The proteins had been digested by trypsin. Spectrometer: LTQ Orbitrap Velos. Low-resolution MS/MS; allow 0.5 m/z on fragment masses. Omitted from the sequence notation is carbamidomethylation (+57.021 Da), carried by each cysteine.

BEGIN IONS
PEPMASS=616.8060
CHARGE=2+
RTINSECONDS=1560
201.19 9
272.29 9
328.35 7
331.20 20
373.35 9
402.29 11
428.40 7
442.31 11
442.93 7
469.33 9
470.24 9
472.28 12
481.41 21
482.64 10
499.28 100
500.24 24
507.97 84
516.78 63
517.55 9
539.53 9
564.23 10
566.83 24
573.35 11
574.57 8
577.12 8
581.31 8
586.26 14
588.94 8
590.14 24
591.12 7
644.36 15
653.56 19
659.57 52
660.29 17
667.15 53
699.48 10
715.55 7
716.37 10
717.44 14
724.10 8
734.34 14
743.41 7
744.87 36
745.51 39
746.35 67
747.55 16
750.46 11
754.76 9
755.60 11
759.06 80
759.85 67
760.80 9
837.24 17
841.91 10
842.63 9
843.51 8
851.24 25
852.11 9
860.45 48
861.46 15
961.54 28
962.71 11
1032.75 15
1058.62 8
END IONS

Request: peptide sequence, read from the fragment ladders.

The neutral mass is 1231.597 Da for the 2+ precursor at m/z 616.8060.

y-ion ladder, read starting at the C-terminus, from H2O plus a proton (19.018):
y? 402.29: +383.27 = an unread stretch
y? 499.28: +96.99 = P
y? 659.57: +160.29 = C(+57.02)
y? 746.35: +86.78 = S
y? 860.45: +114.10 = N
y? 961.54: +101.09 = T
y? 1032.75: +71.21 = A
Whole peptide (MH+) minus the last y ion: 199.85 = a gap (could be A + E, or L/I + S, or T + V, in either order)

Series: b; read from: N-terminus; start: a proton (1.007):
b2 201.19: +200.18 = a gap (could be A + E, or L/I + S, or T + V, in either order)
b3 272.29: +71.10 = A
b4 373.35: +101.06 = T
b? 734.34: +360.99 = an unread stretch
b? 1058.62: +324.28 = an unread stretch
Beyond the last b ion, up to the whole peptide (MH+, less water): 155.97 = R

Across the two ladders, b 1058.62 to the complement of y 402.29: 227.30 = a gap (could be A + R, or K/Q + V, or L/I + N, in either order)

What the steps support is <gap 200.18>ATNSCP<gap 227.30>R; they leave the rest open.

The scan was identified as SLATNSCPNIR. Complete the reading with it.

200.18 Da is SL, whose residues add up to 200.116.
227.30 Da is NI, whose residues add up to 227.127.
Peptide mass: 1231.598 Da (calculated).

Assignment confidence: near certain
Labelled peaks: {"201.19": "b2", "272.29": "b3", "373.35": "b4", "402.29": "y3", "469.33": "b5-H2O", "470.24": "b5-NH3", "481.41": "y4-H2O or y8++", "499.28": "y4", "500.24": "y4 iso1", "516.78": "y9++", "573.35": "y10++", "659.57": "y5", "716.37": "b7-H2O", "717.44": "b7-NH3", "734.34": "b7", "746.35": "y6", "747.55": "y6 iso1", "860.45": "y7", "861.46": "y7 iso1", "961.54": "y8", "962.71": "y8 iso1", "1032.75": "y9", "1058.62": "b10"}